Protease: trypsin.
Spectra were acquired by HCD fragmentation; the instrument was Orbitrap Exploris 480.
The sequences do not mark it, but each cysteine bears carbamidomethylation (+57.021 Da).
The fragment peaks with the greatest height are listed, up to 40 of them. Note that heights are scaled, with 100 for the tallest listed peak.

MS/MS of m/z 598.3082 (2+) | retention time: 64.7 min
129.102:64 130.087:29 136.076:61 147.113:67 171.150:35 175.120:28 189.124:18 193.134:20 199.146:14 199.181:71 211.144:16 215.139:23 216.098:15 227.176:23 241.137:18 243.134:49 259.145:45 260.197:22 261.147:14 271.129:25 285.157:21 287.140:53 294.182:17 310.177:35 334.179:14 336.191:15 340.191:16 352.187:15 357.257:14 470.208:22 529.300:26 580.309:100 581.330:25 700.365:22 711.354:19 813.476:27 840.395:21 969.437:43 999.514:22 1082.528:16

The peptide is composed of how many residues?
It has 9 residues.

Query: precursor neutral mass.
Taking the proton mass 1.00728 off the m/z and then multiplying by 2 gives 1194.602 Da.

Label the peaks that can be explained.
147.113 (y1), 310.177 (y2), 470.208 (y3), 711.354 (y5), 840.395 (y6), 969.437 (y7), 1082.528 (y8), 227.176 (b2), 129.102 (y1-H2O), 130.087 (y1-NH3), 199.181 (a2), 136.076 (imm Y)

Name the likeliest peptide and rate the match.
ILEEIQCYK (99%)